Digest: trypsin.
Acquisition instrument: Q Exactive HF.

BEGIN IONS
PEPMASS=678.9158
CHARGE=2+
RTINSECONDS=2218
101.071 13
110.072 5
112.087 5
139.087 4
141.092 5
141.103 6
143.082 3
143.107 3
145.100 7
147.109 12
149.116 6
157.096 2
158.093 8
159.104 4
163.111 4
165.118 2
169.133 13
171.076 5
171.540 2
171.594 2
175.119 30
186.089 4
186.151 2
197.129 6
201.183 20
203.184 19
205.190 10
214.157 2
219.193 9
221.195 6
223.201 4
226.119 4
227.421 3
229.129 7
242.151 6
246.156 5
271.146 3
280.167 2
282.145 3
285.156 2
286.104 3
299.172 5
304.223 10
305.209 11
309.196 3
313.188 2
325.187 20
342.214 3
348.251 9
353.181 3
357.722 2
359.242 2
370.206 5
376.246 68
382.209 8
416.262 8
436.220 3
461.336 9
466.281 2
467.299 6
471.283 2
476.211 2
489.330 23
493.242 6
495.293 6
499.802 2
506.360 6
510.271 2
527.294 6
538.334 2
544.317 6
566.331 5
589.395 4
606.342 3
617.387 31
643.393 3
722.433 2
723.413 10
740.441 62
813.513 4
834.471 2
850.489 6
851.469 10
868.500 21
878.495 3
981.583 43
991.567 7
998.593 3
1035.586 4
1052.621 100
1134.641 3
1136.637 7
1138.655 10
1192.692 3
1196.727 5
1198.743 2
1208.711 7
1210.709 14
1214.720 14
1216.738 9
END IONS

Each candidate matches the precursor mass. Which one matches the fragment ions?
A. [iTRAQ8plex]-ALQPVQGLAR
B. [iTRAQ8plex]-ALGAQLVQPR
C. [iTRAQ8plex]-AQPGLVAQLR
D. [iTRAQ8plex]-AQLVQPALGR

Result: A, [iTRAQ8plex]-ALQPVQGLAR. Matched b and y ions per candidate: 14 for A, 7 for B, 4 for C and 6 for D.

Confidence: 99%
Annotated peaks: 376.246 = b1 | 740.441 = y7 | 981.583 = y9 | 617.387 = b3 | 175.119 = y1 | 489.330 = b2 | 868.500 = y8 | 325.187 = internal QPV | 101.071 = imm Q | 169.133 = internal PV-CO | 851.469 = y8-NH3 | 723.413 = y7-NH3 | 461.336 = a2 | 348.251 = a1 | 416.262 = y4 | 158.093 = y1-NH3 | 382.209 = internal PVQG | 229.129 = y2-NH3 | 197.129 = internal PV | 495.293 = internal PVQGL | 527.294 = y5-NH3 | 544.317 = y5 | 242.151 = internal LQ | 112.087 = imm R-NH3 | 566.331 = internal PVQGLA | 299.172 = internal QGL | 370.206 = internal QGLA | 246.156 = y2 | 589.395 = a3 | 226.119 = internal QP | 813.513 = b5 | 186.089 = internal QG | 643.393 = y6 | 342.214 = y3-NH3 | 998.593 = b7 | 214.157 = internal LQ-CO | 285.156 = internal VQG | 359.242 = y3